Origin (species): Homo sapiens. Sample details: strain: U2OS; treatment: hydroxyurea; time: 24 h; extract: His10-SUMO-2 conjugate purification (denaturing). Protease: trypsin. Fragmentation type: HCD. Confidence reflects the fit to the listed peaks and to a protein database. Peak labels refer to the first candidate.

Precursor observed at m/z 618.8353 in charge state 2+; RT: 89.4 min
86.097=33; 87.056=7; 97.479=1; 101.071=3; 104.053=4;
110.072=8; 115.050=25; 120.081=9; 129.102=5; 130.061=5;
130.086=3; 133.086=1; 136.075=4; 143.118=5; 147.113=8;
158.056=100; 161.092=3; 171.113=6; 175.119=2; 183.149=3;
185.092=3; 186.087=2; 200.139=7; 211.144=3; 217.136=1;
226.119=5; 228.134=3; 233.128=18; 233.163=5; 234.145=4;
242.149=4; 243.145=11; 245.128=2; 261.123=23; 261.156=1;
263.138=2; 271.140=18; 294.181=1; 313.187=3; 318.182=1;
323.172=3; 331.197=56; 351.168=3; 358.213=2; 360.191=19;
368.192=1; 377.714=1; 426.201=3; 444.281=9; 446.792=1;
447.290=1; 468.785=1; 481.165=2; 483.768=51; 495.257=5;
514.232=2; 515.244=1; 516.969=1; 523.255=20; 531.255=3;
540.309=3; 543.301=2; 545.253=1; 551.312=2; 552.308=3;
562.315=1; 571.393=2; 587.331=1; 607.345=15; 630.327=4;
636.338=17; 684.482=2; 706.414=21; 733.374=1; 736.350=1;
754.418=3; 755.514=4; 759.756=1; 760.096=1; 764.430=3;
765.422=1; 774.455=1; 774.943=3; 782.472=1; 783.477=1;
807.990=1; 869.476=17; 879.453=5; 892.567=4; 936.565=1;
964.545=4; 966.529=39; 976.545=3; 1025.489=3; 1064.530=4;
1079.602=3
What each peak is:
| m/z | ion |
|---|---|
| 147.113 | y1 |
| 234.145 | y2 |
| 331.197 | y3 |
| 444.281 | y4 |
| 607.345 | y5 |
| 706.414 | y6 |
| 869.476 | y7 |
| 966.529 | y8 |
| 483.768 | y8²⁺ |
| 540.309 | y9²⁺ |
| 158.056 | b1 |
| 271.140 | b2 |
| 368.192 | b3 |
| 531.255 | b4 |
| 630.327 | b5 |
| 129.102 | y1-H2O |
| 130.086 | y1-NH3 |
| 313.187 | y3-H2O |
| 351.168 | b3-NH3 |
| 514.232 | b4-NH3 |
| 130.061 | a1 |
| 243.145 | a2 |
| 183.149 | int. LP-CO |
| 185.092 | int. PS |
| 211.144 | int. LP |
| 233.128 | int. PY-CO |
| 261.123 | int. PY |
| 263.138 | int. YV |
| 360.191 | int. PYV |
| 426.201 | int. YVY |
| 523.255 | int. PYVY |
| 636.338 | int. PYVYI |
| 86.097 | imm. L/I |
| 87.056 | imm. N |
| 136.075 | imm. Y |
Hits:
1. [Carbamyl]-NLPYVYIPSK, almost certain, 99%
Modifications: carbamylation on the N-terminus
Chemical formula: C59H89N13O16
Calculated mass: 1235.6550 Da
Error: +0.8 ppm
Explained intensity: 75%
Protein's organism: Homo sapiens
Precursor neutral mass: 1235.656 Da